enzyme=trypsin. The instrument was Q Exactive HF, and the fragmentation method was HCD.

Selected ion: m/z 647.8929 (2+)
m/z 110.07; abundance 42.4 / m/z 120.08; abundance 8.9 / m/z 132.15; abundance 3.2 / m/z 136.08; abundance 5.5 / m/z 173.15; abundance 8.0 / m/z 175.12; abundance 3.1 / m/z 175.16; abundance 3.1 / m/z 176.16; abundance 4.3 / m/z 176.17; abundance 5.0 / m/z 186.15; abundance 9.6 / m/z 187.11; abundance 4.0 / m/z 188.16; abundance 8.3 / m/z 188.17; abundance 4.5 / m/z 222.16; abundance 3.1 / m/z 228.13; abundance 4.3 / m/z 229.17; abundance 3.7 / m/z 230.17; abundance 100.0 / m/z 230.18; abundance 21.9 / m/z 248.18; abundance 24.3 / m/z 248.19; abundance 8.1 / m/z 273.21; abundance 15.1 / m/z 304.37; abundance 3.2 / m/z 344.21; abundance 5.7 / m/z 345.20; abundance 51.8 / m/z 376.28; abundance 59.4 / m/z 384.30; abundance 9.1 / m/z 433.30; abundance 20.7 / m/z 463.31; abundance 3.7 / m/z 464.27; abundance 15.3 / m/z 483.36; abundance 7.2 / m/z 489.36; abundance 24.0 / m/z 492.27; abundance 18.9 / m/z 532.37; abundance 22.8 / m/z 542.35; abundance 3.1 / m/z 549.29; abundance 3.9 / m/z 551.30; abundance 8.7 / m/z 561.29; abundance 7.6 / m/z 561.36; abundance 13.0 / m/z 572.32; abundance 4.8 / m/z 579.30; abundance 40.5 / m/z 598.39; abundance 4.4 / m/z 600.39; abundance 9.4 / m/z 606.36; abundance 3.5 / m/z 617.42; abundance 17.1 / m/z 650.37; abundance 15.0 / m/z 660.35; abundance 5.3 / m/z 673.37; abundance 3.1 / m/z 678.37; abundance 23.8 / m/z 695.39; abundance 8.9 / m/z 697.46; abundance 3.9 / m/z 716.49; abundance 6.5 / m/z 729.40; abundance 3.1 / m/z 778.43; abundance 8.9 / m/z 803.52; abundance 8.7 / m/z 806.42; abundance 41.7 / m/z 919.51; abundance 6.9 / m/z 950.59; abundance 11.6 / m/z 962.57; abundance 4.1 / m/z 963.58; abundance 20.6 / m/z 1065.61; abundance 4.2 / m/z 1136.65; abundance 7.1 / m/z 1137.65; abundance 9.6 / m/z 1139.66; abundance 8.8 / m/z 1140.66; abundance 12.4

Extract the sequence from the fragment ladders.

Given a precursor m/z of 647.8929 and a charge of 2+, the neutral mass equals 1293.771 Da.

y series, C-terminal end first, starting from the mass of water plus a proton (19.018):
y1 376.28: +357.26 = K(+229.16)
y2 489.36: +113.08 = L/I
y3 617.42: +128.06 = Q
y4 716.49: +99.07 = V
y5 803.52: +87.03 = S
y6 950.59: +147.07 = F
What is left from the last y ion to MH+: 344.19 = D with the terminal +229.16

Take a proton (1.007) as the start and read the b series from the N-terminus:
b1 345.20: +344.19 = D with the terminal +229.16
b2 492.27: +147.07 = F
b3 579.30: +87.03 = S
b4 678.37: +99.07 = V
b5 806.42: +128.05 = Q
b6 919.51: +113.09 = L/I
Subtract the last b ion from the whole peptide (MH+, less water): 357.26 = K(+229.16)

Matched peptide: (+229.16)-DFSVQIK(+229.16). Calculated mass: 1293.770 Da. The steps do not tell L from I, so the letters chosen there are not shown by the ladders.

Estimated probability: 0.99
Marked peaks:
230.17,cleaved tag
376.28,y1
345.20,b1
806.42,b5
579.30,b3
489.36,y2
678.37,b4
492.27,b2
617.42,y3
464.27,a2
650.37,a4
950.59,y6
600.39,y3-NH3
120.08,immonium F
778.43,a5
803.52,y5
551.30,a3
561.29,b3-H2O
919.51,b6
716.49,y4
660.35,b4-H2O
228.13,internal VQ
187.11,internal SV